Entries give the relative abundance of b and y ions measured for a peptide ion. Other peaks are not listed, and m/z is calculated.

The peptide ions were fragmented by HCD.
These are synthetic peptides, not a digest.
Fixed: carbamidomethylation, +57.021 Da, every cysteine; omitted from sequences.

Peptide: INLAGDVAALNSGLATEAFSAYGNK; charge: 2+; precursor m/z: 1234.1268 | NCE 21
BEGIN PEAKS
m/z=147.11, height=4, ann=y1
m/z=228.13, height=5, ann=b2
m/z=261.16, height=7, ann=y2
m/z=318.18, height=57, ann=y3
m/z=341.22, height=15, ann=b3
m/z=412.26, height=15, ann=b4
m/z=481.24, height=36, ann=y4
m/z=552.28, height=24, ann=y5
m/z=584.30, height=19, ann=b6
m/z=639.31, height=57, ann=y6
m/z=683.37, height=35, ann=b7
m/z=754.41, height=43, ann=b8
m/z=786.38, height=27, ann=y7
m/z=825.45, height=55, ann=b9
m/z=857.42, height=35, ann=y8
m/z=938.53, height=58, ann=b10
m/z=986.46, height=26, ann=y9
m/z=1028.50, height=16, ann=y21++
m/z=1052.57, height=31, ann=b11
m/z=1064.02, height=15, ann=y22++
m/z=1087.51, height=50, ann=y10
m/z=1120.56, height=19, ann=y23++
m/z=1139.61, height=26, ann=b12
m/z=1158.54, height=53, ann=y11
m/z=1196.63, height=7, ann=b13
m/z=1271.63, height=16, ann=y12
m/z=1309.71, height=22, ann=b14
m/z=1328.65, height=45, ann=y13
m/z=1380.75, height=19, ann=b15
m/z=1415.68, height=43, ann=y14
m/z=1481.80, height=9, ann=b16
m/z=1529.72, height=100, ann=y15
m/z=1610.84, height=12, ann=b17
m/z=1642.81, height=61, ann=y16
m/z=1681.88, height=9, ann=b18
m/z=1713.84, height=57, ann=y17
m/z=1784.88, height=50, ann=y18
m/z=1828.94, height=11, ann=b19
m/z=1883.95, height=9, ann=y19
m/z=1987.01, height=9, ann=b21
END PEAKS

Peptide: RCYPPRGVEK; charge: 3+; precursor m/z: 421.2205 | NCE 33
BEGIN PEAKS
m/z=147.11, height=33, ann=y1
m/z=276.16, height=3, ann=y2
m/z=317.14, height=28, ann=b2
m/z=391.73, height=4, ann=y7++
m/z=415.71, height=24, ann=b6++
m/z=432.25, height=4, ann=y4
m/z=444.22, height=34, ann=b7++
m/z=480.20, height=39, ann=b3
m/z=493.75, height=43, ann=b8++
m/z=558.27, height=100, ann=b9++
m/z=674.31, height=1, ann=b5
m/z=685.40, height=10, ann=y6
m/z=782.45, height=9, ann=y7
END PEAKS

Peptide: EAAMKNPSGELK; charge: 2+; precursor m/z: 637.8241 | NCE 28
BEGIN PEAKS
m/z=147.11, height=39, ann=y1
m/z=201.09, height=33, ann=b2
m/z=260.20, height=54, ann=y2
m/z=272.12, height=52, ann=b3
m/z=403.16, height=15, ann=b4
m/z=436.75, height=9, ann=y8++
m/z=446.26, height=9, ann=y4
m/z=502.27, height=26, ann=y9++
m/z=531.26, height=4, ann=b5
m/z=533.29, height=2, ann=y5
m/z=573.30, height=43, ann=y11++
m/z=630.35, height=91, ann=y6
m/z=645.30, height=28, ann=b6
m/z=744.39, height=100, ann=y7
m/z=872.48, height=70, ann=y8
m/z=886.41, height=2, ann=b9
m/z=1003.52, height=33, ann=y9
m/z=1015.45, height=30, ann=b10
m/z=1074.56, height=24, ann=y10
m/z=1128.54, height=20, ann=b11
END PEAKS

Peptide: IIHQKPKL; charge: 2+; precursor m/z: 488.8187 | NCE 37
BEGIN PEAKS
m/z=132.10, height=2, ann=y1
m/z=227.18, height=6, ann=b2
m/z=260.20, height=20, ann=y2
m/z=357.25, height=53, ann=y3
m/z=364.23, height=26, ann=b3
m/z=375.73, height=100, ann=y6++
m/z=423.27, height=3, ann=b7++
m/z=432.28, height=22, ann=y7++
m/z=485.34, height=35, ann=y4
m/z=492.29, height=5, ann=b4
m/z=613.40, height=20, ann=y5
m/z=620.39, height=5, ann=b5
m/z=717.44, height=2, ann=b6
m/z=750.46, height=44, ann=y6
m/z=863.55, height=7, ann=y7
END PEAKS

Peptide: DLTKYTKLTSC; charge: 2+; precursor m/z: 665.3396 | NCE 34
BEGIN PEAKS
m/z=179.05, height=100, ann=y1
m/z=229.12, height=50, ann=b2
m/z=266.08, height=77, ann=y2
m/z=330.17, height=17, ann=b3
m/z=367.13, height=16, ann=y3
m/z=458.26, height=6, ann=b4
m/z=480.21, height=7, ann=y4
m/z=482.28, height=2, ann=b8++
m/z=500.76, height=16, ann=y8++
m/z=532.80, height=3, ann=b9++
m/z=551.28, height=14, ann=y9++
m/z=576.32, height=3, ann=b10++
m/z=607.83, height=6, ann=y10++
m/z=608.31, height=18, ann=y5
m/z=621.32, height=13, ann=b5
m/z=709.35, height=21, ann=y6
m/z=722.37, height=7, ann=b6
m/z=850.47, height=3, ann=b7
m/z=872.42, height=35, ann=y7
m/z=963.55, height=5, ann=b8
m/z=1000.51, height=12, ann=y8
m/z=1064.60, height=4, ann=b9
m/z=1101.56, height=7, ann=y9
m/z=1151.63, height=1, ann=b10
END PEAKS

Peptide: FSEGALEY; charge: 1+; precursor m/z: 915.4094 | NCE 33
BEGIN PEAKS
m/z=182.08, height=20, ann=y1
m/z=235.11, height=81, ann=b2
m/z=311.12, height=30, ann=y2
m/z=364.15, height=30, ann=b3
m/z=421.17, height=57, ann=b4
m/z=424.21, height=16, ann=y3
m/z=492.21, height=100, ann=b5
m/z=495.24, height=3, ann=y4
m/z=605.29, height=35, ann=b6
m/z=734.34, height=13, ann=b7
END PEAKS

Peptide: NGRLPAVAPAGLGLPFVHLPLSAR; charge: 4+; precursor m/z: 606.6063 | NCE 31
BEGIN PEAKS
m/z=175.12, height=5, ann=y1
m/z=269.66, height=2, ann=b5++
m/z=272.17, height=2, ann=y5++
m/z=305.18, height=4, ann=b6++
m/z=328.17, height=3, ann=b3
m/z=333.19, height=2, ann=y3
m/z=354.71, height=11, ann=b7++
m/z=390.23, height=14, ann=b8++
m/z=397.24, height=8, ann=y7++
m/z=438.76, height=10, ann=b9++
m/z=441.26, height=4, ann=b4
m/z=446.27, height=1, ann=y4
m/z=446.77, height=5, ann=y8++
m/z=474.27, height=3, ann=b10++
m/z=502.79, height=4, ann=b11++
m/z=520.31, height=2, ann=y9++
m/z=543.32, height=60, ann=y5
m/z=548.99, height=38, ann=y16+++
m/z=559.33, height=1, ann=b12++
m/z=568.83, height=57, ann=y10++
m/z=572.67, height=3, ann=y17+++
m/z=587.84, height=2, ann=b13++
m/z=609.35, height=36, ann=b6
m/z=625.37, height=7, ann=y11++
m/z=653.89, height=26, ann=y12++
m/z=656.41, height=22, ann=y6
m/z=708.42, height=52, ann=b7
m/z=710.43, height=11, ann=y13++
m/z=738.94, height=34, ann=y14++
m/z=751.45, height=24, ann=y22+++
m/z=774.46, height=23, ann=y15++
m/z=779.45, height=100, ann=b8
m/z=793.47, height=29, ann=y7
m/z=822.98, height=35, ann=y16++
m/z=858.50, height=2, ann=y17++
m/z=892.54, height=7, ann=y8
m/z=947.54, height=1, ann=b10
m/z=989.57, height=2, ann=b20++
m/z=1004.56, height=6, ann=b11
m/z=1039.60, height=4, ann=y9
m/z=1136.66, height=43, ann=y10
m/z=1249.74, height=1, ann=y11
m/z=1306.76, height=3, ann=y12
END PEAKS

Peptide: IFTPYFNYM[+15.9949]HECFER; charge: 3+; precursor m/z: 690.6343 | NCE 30
BEGIN PEAKS
m/z=175.12, height=19, ann=y1
m/z=226.12, height=2, ann=y3++
m/z=261.16, height=79, ann=b2
m/z=304.16, height=9, ann=y2
m/z=362.21, height=18, ann=b3
m/z=439.18, height=10, ann=y6++
m/z=451.23, height=5, ann=y3
m/z=512.70, height=3, ann=y7++
m/z=594.23, height=7, ann=y8++
m/z=611.26, height=15, ann=y4
m/z=651.26, height=18, ann=y9++
m/z=724.79, height=48, ann=y10++
m/z=740.30, height=20, ann=y5
m/z=769.39, height=2, ann=b6
m/z=806.32, height=40, ann=y11++
m/z=854.85, height=100, ann=y12++
m/z=877.36, height=27, ann=y6
m/z=905.37, height=44, ann=y13++
m/z=978.91, height=7, ann=y14++
m/z=1024.40, height=7, ann=y7
m/z=1187.46, height=8, ann=y8
m/z=1301.50, height=6, ann=y9
m/z=1448.57, height=3, ann=y10
END PEAKS

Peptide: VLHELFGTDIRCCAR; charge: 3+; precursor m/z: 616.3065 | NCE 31
BEGIN PEAKS
m/z=175.12, height=5, ann=y1
m/z=213.16, height=3, ann=b2
m/z=350.22, height=16, ann=b3
m/z=418.20, height=100, ann=y6++
m/z=479.26, height=9, ann=b4
m/z=526.24, height=1, ann=y8++
m/z=554.75, height=10, ann=y9++
m/z=566.22, height=3, ann=y4
m/z=592.35, height=4, ann=b5
m/z=628.29, height=25, ann=y10++
m/z=684.83, height=50, ann=y11++
m/z=739.41, height=2, ann=b6
m/z=749.35, height=67, ann=y12++
m/z=817.88, height=36, ann=y13++
m/z=835.40, height=1, ann=y6
m/z=874.42, height=3, ann=y14++
m/z=1012.51, height=3, ann=b9
END PEAKS

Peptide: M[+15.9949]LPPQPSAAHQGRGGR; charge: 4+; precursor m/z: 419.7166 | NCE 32
BEGIN PEAKS
m/z=175.12, height=5, ann=y1
m/z=261.13, height=6, ann=b2
m/z=315.68, height=2, ann=y6++
m/z=358.18, height=7, ann=b3
m/z=365.19, height=8, ann=y11+++
m/z=384.20, height=7, ann=y7++
m/z=419.72, height=12, ann=y8++
m/z=440.23, height=6, ann=y13+++
m/z=455.23, height=18, ann=b4
m/z=472.58, height=33, ann=y14+++
m/z=498.76, height=25, ann=y10++
m/z=547.28, height=100, ann=y11++
m/z=583.29, height=2, ann=b5
m/z=611.31, height=6, ann=y12++
m/z=630.34, height=2, ann=y6
m/z=659.84, height=14, ann=y13++
END PEAKS